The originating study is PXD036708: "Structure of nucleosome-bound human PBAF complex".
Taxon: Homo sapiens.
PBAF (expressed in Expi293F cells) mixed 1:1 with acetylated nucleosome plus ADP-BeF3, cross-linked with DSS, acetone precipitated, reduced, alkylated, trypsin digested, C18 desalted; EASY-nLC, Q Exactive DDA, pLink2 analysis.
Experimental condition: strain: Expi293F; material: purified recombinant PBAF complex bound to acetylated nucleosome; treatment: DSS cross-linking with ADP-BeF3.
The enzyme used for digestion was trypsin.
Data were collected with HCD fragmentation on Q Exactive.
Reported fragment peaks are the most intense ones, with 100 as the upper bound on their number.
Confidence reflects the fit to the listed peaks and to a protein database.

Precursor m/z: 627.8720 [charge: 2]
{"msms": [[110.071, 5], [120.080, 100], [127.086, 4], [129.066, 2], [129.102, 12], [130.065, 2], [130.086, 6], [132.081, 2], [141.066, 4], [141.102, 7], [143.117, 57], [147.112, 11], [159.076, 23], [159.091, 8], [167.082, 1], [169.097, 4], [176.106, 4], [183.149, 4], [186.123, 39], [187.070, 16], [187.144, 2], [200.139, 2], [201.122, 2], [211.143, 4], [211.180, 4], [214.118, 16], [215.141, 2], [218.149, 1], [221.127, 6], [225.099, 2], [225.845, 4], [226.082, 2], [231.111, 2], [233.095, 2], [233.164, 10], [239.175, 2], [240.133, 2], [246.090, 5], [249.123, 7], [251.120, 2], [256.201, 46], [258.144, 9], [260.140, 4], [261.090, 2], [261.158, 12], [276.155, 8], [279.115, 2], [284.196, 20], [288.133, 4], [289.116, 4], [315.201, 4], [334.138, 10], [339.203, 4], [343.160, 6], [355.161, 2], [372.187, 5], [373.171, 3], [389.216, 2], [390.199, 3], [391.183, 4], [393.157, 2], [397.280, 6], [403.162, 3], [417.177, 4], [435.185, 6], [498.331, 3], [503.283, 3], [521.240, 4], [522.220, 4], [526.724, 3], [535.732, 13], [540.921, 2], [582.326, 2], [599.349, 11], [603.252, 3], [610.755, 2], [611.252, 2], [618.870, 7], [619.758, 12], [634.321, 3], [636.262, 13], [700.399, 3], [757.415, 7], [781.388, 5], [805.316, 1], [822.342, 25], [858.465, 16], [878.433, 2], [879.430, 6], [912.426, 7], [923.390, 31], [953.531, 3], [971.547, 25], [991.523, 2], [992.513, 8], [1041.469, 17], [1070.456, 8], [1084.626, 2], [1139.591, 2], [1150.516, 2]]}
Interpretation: [Carbamidomethyl]-ILLTGTPLQNK
Est. probability: 45%
Alternatives: [Carbamidomethyl]-LLLTGTPLQNK, 45%
These differ only by I and L, which have the same mass.
Precursor neutral mass: 1253.729 Da
Ions assigned (first sequence):
a_1 143.117
a_2 256.201
y_9 971.547
b_2 284.196
y_8 858.465
y_2 261.158
y_1-H2O 129.102
y_5 599.349
y_1 147.112
y_7 757.415
p-H2O^2 618.870
b_3 397.280
y_1-NH3 130.086
y_3-NH3 372.187
int. PLQ 339.203
b_4 498.331
y_9-H2O 953.531
y_6 700.399
y_10 1084.626
y_5-NH3 582.326
y_3 389.216